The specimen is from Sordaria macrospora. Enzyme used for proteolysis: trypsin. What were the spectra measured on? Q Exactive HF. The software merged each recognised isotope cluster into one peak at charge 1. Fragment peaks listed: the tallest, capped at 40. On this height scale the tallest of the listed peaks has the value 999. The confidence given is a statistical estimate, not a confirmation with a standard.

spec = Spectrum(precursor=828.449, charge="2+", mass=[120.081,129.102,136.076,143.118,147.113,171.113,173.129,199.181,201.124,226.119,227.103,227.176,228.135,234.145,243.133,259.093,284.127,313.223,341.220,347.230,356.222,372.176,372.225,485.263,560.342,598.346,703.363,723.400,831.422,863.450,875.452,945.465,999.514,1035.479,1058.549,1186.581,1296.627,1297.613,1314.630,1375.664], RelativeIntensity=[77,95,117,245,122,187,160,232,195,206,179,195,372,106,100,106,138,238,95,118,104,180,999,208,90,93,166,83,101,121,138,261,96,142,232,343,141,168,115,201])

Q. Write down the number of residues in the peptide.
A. The peptide is 15 residues long.

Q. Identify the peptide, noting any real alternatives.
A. LLEELLNSDASVPQK
Conf.: confident

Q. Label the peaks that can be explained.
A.
* 129.102 = y1-H2O
* 147.113 = y1
* 199.181 = a2
* 227.176 = b2
* 341.220 = LLN internal
* 356.222 = b3
* 372.176 = LEE internal
* 372.225 = y3
* 485.263 = b4
* 598.346 = b5
* 831.422 = y8
* 945.465 = y9
* 1058.549 = y10